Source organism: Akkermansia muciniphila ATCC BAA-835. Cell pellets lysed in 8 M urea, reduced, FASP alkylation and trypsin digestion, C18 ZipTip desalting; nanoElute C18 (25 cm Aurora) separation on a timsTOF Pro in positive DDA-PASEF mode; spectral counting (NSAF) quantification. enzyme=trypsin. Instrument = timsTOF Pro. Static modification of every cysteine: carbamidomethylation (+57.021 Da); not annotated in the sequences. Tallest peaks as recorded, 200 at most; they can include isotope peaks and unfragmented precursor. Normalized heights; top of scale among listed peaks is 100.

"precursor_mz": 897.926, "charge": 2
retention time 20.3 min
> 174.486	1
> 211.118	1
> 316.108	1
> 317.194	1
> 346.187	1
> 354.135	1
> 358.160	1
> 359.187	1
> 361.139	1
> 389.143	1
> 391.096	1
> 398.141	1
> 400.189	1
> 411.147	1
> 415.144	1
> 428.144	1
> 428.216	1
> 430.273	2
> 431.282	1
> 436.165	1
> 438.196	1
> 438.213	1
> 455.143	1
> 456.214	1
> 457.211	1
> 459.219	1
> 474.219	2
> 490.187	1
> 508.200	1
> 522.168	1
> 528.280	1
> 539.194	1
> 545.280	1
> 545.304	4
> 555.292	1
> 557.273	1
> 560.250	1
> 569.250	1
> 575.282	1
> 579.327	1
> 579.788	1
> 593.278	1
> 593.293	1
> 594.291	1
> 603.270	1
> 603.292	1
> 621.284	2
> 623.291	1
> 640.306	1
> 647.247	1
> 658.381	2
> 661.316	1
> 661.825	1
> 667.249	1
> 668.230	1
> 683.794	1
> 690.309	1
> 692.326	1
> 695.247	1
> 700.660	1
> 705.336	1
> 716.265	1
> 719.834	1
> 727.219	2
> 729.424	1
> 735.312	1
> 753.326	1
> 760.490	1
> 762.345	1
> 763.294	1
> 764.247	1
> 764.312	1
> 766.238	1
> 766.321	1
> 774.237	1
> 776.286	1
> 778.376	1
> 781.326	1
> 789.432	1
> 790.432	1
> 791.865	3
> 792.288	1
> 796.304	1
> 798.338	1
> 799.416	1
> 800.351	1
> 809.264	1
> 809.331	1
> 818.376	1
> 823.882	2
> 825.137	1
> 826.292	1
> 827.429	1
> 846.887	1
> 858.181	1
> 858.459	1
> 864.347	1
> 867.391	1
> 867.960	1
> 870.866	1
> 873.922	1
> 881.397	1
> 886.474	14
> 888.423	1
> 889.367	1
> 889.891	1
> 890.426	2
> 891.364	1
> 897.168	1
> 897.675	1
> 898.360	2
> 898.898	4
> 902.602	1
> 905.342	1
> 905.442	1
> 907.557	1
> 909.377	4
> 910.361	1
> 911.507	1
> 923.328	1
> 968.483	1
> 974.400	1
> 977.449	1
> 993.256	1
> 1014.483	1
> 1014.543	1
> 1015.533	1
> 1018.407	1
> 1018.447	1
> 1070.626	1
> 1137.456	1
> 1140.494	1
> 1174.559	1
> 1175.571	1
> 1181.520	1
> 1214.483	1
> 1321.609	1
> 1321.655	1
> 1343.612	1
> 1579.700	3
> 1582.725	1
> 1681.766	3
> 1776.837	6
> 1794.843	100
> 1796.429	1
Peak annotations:
y3 +AAR	317.194
y4 +I	430.273
y5 +D	545.304
y6 +L	658.381
y7 +M	789.432
y8 +P	886.474
y9 +Q	1014.543
y10 +C	1174.559
y11 +F	1321.655
y11++	661.316
y13++ +SD	762.345
y15 +TG	1681.766
b4	359.187
b5 +D	474.219
b6 +F	621.284
b7 +C	781.326
b8 +Q	909.377
b10 +PM	1137.456
y5-NH3	528.280
b5-H2O	456.214
b6-H2O	603.270
b7-H2O	763.294
b8-H2O	891.364
a6	593.293
a7	753.326
precursor	1794.843
internal-FCQ	436.165
internal-PMLD	457.211
y10 M+1	1175.571
Match: LTGSDFCQPMLDIAAR
Probability correct: 99%
Formula: C76H123N21O25S2; Monoisotopic mass: 1793.8440 Da; Share of listed intensity explained: 65%; Backbone bonds with an ion: 12 of 15; Protein's organism: Akkermansia muciniphila; Order taken from the database: T2-G3, A14-R16